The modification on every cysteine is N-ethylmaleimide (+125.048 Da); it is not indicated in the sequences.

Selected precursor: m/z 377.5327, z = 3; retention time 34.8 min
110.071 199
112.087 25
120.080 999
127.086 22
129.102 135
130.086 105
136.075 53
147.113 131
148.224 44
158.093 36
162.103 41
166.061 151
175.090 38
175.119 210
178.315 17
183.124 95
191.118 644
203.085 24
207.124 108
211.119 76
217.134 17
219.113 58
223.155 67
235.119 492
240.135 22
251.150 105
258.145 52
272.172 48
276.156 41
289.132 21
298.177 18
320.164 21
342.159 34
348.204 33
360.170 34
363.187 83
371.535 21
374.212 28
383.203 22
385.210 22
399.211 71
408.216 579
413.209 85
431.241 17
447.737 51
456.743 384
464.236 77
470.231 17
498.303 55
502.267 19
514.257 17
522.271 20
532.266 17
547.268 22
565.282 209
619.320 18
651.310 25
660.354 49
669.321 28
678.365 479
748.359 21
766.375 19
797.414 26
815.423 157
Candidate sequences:
#1 AFPHLTTSEK (prob. 0.99)
PTMs: none
Matched intensity: 78%
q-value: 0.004
Peak assignments: 110.071 = imm. H, 120.080 = imm. F, 129.102 = y1-H2O, 130.086 = y1-NH3, 147.113 = y1, 191.118 = a2, 207.124 = internal-PH-CO, 219.113 = b2, 223.155 = internal-HL-CO, 235.119 = internal-PH, 251.150 = internal-HL, 258.145 = y2-H2O, 276.156 = y2, 348.204 = internal-PHL, 363.187 = y3, 399.211 = y7-H2O^2, 408.216 = y7^2, 447.737 = y8-H2O^2, 456.743 = y8^2, 464.236 = y4, 547.268 = y5-H2O, 565.282 = y5, 660.354 = y6-H2O, 678.365 = y6, 797.414 = y7-H2O, 815.423 = y7

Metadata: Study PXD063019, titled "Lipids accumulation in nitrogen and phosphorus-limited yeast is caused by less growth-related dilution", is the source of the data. Species in the dataset: Yarrowia lipolytica and Rhodotorula toruloides. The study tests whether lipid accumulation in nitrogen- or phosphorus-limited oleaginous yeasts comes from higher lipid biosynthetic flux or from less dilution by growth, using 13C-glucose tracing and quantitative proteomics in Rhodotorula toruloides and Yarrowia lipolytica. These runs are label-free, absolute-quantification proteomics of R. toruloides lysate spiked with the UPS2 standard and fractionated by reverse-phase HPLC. Recorded for this sample: strain: IFO0880; material: cells; method: label-free data-dependent acquisition, Orbitrap Fusion Lumos. Digestion: trypsin. Method used for fragmentation: HCD.